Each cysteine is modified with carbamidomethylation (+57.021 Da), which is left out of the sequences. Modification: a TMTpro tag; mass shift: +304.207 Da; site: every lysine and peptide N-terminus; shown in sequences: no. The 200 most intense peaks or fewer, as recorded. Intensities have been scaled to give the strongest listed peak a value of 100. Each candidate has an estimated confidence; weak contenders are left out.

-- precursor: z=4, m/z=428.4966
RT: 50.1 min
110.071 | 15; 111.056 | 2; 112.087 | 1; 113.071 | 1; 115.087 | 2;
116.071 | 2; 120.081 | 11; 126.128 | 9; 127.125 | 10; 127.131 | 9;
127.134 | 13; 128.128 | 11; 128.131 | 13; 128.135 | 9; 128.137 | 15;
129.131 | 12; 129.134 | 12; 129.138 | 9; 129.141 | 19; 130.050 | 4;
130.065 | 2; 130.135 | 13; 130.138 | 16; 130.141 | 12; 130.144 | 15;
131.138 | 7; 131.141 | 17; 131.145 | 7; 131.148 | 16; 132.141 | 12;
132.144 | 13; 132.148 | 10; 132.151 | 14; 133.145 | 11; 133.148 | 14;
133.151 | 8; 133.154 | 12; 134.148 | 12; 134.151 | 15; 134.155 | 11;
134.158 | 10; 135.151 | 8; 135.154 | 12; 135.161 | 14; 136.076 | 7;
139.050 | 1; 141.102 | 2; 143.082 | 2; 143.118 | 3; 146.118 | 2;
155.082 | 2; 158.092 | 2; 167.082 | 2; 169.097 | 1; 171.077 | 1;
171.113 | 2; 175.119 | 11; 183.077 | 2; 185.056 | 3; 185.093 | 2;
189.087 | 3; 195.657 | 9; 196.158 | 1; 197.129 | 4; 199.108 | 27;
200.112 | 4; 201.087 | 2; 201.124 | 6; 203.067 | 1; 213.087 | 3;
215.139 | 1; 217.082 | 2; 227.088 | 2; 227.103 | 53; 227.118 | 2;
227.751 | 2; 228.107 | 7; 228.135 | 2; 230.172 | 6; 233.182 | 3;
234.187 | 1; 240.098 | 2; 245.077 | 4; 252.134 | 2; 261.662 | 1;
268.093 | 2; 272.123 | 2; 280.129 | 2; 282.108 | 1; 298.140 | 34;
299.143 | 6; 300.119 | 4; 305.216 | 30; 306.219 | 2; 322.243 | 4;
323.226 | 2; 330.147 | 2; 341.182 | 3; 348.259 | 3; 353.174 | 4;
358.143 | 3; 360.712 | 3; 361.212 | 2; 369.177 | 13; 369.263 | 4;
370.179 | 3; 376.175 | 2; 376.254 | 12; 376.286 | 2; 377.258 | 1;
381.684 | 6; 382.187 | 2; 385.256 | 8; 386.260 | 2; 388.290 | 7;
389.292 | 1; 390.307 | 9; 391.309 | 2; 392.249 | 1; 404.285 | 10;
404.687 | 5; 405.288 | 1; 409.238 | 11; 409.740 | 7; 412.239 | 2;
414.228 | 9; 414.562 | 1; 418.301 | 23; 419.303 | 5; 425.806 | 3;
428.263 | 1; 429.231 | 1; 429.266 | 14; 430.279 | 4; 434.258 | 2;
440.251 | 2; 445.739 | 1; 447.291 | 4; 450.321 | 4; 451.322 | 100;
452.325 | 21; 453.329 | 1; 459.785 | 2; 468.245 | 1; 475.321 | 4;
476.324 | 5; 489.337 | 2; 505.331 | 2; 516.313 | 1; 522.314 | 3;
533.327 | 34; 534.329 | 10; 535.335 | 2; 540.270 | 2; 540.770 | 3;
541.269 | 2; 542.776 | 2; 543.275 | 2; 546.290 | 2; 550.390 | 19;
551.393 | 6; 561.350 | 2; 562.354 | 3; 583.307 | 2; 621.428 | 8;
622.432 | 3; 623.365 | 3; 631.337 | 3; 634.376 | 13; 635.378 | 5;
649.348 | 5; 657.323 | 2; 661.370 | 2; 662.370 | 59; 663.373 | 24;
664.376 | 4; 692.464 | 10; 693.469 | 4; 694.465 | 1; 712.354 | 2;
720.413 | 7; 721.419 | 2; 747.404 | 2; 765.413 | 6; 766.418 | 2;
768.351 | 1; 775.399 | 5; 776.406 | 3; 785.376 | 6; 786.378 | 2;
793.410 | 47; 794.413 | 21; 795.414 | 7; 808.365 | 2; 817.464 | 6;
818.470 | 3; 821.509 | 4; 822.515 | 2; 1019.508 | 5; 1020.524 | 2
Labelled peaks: y1 at 451.322, y2 at 550.390, y3 at 621.428, y4 at 692.464, y5 at 821.509, y6(2+) at 459.785, b1 at 418.301, b2 at 533.327, b3 at 662.370, b4 at 793.410, b6 at 1019.508, b4-H2O at 775.399, a1 at 390.307, a2 at 505.331, a3 at 634.376, a4 at 765.413, AA-CO internal at 115.087, AA internal at 143.082, AV-CO internal at 143.118, AV internal at 171.113, EA-H2O internal at 183.077, PE-CO internal at 199.108, EA internal at 201.087, DE-CO internal at 217.082, PE internal at 227.103, DE internal at 245.077, EAA internal at 272.123, PEA-H2O internal at 280.129, PEA internal at 298.140, EMP internal at 358.143, PEAA internal at 369.177, PEAAV internal at 468.245, tag ion at 305.216, reporter at 126.128, reporter at 127.125, reporter at 127.131, reporter at 127.134, reporter at 128.128, reporter at 128.131, reporter at 128.135, reporter at 128.137, reporter at 129.131, reporter at 129.134, reporter at 129.138, reporter at 129.141, reporter at 130.135, reporter at 130.138, reporter at 130.141, reporter at 130.144, reporter at 131.138, reporter at 131.141, reporter at 131.145, reporter at 131.148, reporter at 132.141, reporter at 132.144, reporter at 132.148, reporter at 132.151, reporter at 133.145, reporter at 133.148, reporter at 133.151, reporter at 133.154, reporter at 134.148, reporter at 134.151, reporter at 134.155, reporter at 134.158, reporter at 135.151, reporter at 135.154, reporter at 135.161, PE-CO internal 13C at 200.112, PE internal 13C at 228.107, PEA internal 13C at 299.143, tag ion 13C at 306.219, PEAA internal 13C at 370.179, a1 13C at 391.309, b1 13C at 419.303, y1 13C at 452.325, y1 13C2 at 453.329, b2 13C at 534.329, b2 13C2 at 535.335, y2 13C at 551.393, y3 13C at 622.432, a3 13C at 635.378, b3 13C at 663.373, b3 13C2 at 664.376, y4 13C at 693.469, a4 13C at 766.418, b4-H2O 13C at 776.406, b4 13C at 794.413, b4 13C2 at 795.414, y5 13C at 822.515
First choice: IDEMPEAAVK
Confidence: high
Other contenders: none
Modified residues: only the fixed ones | Precursor mass error: +3.1 ppm | Explained intensity: 75% | Backbone bonds with an ion: 9 of 9 | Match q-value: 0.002 | Protein: Hepatoma-derived growth factor (HDGF, P51858) | Protein positions: 30-39 | Protein's organism: Homo sapiens | Measured neutral mass: 1709.957 Da

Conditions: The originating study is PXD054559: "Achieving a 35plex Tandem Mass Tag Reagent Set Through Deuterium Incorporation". This one is from Homo sapiens. Recorded for this sample: material: cells. Cleavage enzyme: trypsin. Fragmentation = HCD.